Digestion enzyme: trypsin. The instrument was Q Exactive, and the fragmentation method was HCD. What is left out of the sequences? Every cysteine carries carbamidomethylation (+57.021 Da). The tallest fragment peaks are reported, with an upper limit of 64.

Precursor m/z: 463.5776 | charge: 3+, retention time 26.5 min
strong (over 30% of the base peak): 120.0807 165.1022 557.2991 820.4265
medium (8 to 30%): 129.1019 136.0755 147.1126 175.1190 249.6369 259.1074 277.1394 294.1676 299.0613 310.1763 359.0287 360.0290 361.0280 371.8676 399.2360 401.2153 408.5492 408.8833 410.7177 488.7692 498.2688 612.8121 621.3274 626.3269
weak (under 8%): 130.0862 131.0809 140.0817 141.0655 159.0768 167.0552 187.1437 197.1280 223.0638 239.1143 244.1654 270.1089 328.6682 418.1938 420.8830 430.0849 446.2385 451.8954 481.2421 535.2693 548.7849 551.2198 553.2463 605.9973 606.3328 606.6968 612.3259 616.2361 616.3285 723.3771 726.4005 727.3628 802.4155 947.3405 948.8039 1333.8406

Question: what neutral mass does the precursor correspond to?
Evaluating 3 × (m/z − 1.00728) gives 1387.711 Da.

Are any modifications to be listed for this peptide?
Negative.

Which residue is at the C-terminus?
R, that is, arginine.

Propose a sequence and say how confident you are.
FQHRPPGAPPER - confident

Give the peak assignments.
F immonium at 120.0807 | y1 at 175.1190 | y4 2+ at 249.6369 | b2-NH3 at 259.1074 | int(HR) at 294.1676 | y10 3+ at 371.8676 | y3 at 401.2153 | b7 2+ at 410.7177 | b8 2+ at 446.2385 | y4-NH3 at 481.2421 | y9 2+ at 488.7692 | y4 at 498.2688 | y10-NH3 2+ at 548.7849 | y10 2+ at 557.2991 | y11-H2O 2+ at 612.3259 | y11-NH3 2+ at 612.8121 | y11 2+ at 621.3274 | y6 at 626.3269 | y7 at 723.3771 | b7-H2O at 802.4155 | b7 at 820.4265